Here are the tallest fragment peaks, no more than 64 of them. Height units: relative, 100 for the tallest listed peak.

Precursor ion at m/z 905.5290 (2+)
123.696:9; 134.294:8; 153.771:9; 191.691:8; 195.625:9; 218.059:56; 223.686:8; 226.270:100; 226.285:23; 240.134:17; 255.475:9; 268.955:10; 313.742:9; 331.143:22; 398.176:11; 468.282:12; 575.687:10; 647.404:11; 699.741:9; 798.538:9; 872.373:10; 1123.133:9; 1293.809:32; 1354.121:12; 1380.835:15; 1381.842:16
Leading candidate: GC[Carbamidomethyl]IVSPDLAVLNLVIVK
ID confidence: good
Modifications: carbamidomethylation on C2
Molecular formula: C82H144N20O23S
Share of listed intensity explained: 36%
Cleavages seen: 5 of 16
Protein: 40S ribosomal protein S6 (CHLRE_09g400650v5, A8J1G8)
Protein positions: 101-117
Protein's organism: Chlamydomonas reinhardtii
Neutral mass: 1809.043 Da
Assigned peaks: y7 (798.54); y12 (1293.81); y12^2+ (647.40); y13 +S (1380.84); b2 +GC[Carbamidomethyl] (218.06); b3 +I (331.14); y13 isotope (1381.84)

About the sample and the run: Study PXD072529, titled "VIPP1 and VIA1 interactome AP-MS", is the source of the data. The study covers Synechocystis sp. PCC 6803 and Chlamydomonas reinhardtii. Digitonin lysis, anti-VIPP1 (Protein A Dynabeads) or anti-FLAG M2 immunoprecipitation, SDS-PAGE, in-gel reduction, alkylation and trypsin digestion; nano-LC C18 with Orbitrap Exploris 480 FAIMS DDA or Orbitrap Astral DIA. Conditions of this sample: extract: co-immunoprecipitation eluate, in-gel trypsin digest. The protein sample was treated with trypsin for digestion. Precursor fragmentation: HCD.